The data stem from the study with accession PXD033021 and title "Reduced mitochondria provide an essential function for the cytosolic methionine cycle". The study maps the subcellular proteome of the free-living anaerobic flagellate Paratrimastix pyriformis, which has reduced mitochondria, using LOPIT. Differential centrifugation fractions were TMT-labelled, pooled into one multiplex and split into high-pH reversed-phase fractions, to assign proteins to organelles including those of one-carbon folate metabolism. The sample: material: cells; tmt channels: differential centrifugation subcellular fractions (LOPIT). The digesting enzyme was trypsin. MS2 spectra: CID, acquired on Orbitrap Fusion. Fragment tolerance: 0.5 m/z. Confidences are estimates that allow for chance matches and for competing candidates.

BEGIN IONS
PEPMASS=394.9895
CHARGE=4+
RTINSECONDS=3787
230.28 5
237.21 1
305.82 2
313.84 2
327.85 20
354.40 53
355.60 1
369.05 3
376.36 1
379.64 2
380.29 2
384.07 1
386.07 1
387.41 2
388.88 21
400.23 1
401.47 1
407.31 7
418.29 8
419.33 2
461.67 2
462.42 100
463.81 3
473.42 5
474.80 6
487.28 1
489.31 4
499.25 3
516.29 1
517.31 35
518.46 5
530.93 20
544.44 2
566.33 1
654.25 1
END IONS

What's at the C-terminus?
The residue is lysine (K).

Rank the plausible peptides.
(+229.16)-TSVHFFRPK(+229.16) (prob. 99%)

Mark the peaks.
{"327.85": "b4(2+)", "354.40": "y6(3+)", "388.88": "y4(2+)", "418.29": "b2", "419.33": "b2 isotope", "462.42": "y5(2+)", "473.42": "y2", "474.80": "b6(2+)", "489.31": "a3", "517.31": "b3", "518.46": "b3 isotope", "530.93": "y6(2+)"}